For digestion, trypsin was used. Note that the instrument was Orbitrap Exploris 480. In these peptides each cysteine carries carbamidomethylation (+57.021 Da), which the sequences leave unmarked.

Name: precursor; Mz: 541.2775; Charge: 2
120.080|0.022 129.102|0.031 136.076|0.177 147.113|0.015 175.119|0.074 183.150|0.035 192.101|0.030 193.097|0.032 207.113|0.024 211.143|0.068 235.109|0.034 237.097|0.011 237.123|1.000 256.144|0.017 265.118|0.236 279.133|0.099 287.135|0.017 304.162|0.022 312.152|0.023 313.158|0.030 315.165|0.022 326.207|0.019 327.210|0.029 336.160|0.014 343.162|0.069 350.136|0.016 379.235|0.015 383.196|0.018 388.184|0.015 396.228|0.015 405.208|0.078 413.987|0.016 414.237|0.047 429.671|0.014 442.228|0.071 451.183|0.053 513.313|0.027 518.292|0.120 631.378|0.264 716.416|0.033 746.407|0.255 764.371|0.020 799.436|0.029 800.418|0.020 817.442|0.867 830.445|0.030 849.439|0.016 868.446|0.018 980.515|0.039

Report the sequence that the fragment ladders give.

The 2+ precursor at m/z 541.2775 corresponds to a neutral mass of 1080.540 Da.

Start at 19.018 (water plus a proton) and follow the y series from the C-terminus:
y1 175.119: +156.101 = R
y2 304.162: +129.043 = E
y3 405.208: +101.046 = T
y4 518.292: +113.084 = L/I
y5 631.378: +113.086 = L/I
y6 746.407: +115.029 = D
y7 817.442: +71.035 = A
y8 980.515: +163.073 = Y
Step from the final y ion to the whole peptide (MH+): 101.03 = T

From the N-terminus, the b series, with one proton (1.007) as its origin:
b2 265.118: +264.111 = a gap (could be T + Y, in either order)
b3 336.160: +71.042 = A
b4 451.183: +115.023 = D

The peptide comes out as TYADLLTER, calculated mass 1080.545 Da. The ladders do not distinguish L from I.

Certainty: near certain, 99%
Interpreted peaks: 136.076 = Y immonium | 175.119 = y(1) | 207.113 = internal-YA-28 | 235.109 = internal-YA | 237.123 = a(2) | 265.118 = b(2) | 287.135 = y(2)-17 | 304.162 = y(2) | 336.160 = b(3) | 350.136 = internal-YAD | 388.184 = y(3)-17 | 405.208 = y(3) | 451.183 = b(4) | 518.292 = y(4) | 631.378 = y(5) | 746.407 = y(6) | 799.436 = y(7)-18 | 800.418 = y(7)-17 | 817.442 = y(7) | 980.515 = y(8)